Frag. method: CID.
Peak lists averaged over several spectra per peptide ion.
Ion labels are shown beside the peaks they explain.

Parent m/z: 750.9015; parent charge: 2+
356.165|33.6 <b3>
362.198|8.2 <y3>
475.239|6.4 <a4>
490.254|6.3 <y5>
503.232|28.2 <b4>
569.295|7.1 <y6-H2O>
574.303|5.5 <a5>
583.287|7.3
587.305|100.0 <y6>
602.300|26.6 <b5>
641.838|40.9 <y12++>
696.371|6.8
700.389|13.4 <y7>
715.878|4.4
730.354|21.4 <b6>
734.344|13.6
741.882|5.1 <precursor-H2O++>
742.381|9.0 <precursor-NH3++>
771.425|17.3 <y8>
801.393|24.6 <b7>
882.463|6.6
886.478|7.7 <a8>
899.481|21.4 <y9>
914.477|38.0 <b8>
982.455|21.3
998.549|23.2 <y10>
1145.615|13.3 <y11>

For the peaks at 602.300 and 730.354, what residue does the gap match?
Measured gap 128.054 versus residue mass 128.059: a match to glutamine (Q).

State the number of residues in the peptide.
Peptide length = 14 residues.

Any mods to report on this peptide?
No.

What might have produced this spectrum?
AFHFVQAIPGASQK
ID confidence: 0.99
Lower-ranked matches: none in contention

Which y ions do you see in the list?
y3, y5, y6, y7, y8, y9, y10, y11 and y12.

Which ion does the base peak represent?
The ion y6 gives the peak at m/z 587.305; it corresponds to the last 6 residues (PGASQK), charge 1+.